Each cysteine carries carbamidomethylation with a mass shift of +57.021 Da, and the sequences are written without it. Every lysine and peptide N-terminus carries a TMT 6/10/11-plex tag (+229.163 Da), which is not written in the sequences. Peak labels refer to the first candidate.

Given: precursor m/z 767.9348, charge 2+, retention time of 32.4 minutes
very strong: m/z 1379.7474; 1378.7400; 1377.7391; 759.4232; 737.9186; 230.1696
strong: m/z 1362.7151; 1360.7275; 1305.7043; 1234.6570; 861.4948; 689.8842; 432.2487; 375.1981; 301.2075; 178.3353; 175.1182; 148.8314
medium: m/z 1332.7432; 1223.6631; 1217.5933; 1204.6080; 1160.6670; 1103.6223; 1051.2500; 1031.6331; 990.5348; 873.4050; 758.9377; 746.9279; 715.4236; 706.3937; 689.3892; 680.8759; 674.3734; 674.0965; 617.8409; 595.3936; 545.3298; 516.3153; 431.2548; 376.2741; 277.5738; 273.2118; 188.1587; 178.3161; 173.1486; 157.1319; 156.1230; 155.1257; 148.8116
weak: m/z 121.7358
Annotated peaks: 175.1182 is y1+, 375.1981 is y3+, 861.4948 is y5+, 431.2548 is y5++, 990.5348 is y6+, 1103.6223 is y7+, 1234.6570 is y8+, 617.8409 is y8++, 301.2075 is b1+, 432.2487 is b2+, 545.3298 is b3+, 674.3734 is b4+, 1031.6331 is b5+, 516.3153 is b5++, 1160.6670 is b6+, 1360.7275 is b8+, 680.8759 is b8++, 273.2118 is a1+, 758.9377 is precursor-H2O++, 759.4232 is precursor-NH3++, 230.1696 is whole tag
Candidates:
1. AMLEKEAER: almost certain, 99%
Modifications: only the fixed ones
Precursor error: -2.6 ppm
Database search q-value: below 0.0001
Residues whose order the peaks leave open: A7-E8

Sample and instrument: The sample originates from Homo sapiens. Experimental condition: material: cultured cells. Proteins were subjected to digestion with trypsin. Spectra were recorded on Orbitrap Fusion Lumos using HCD fragmentation.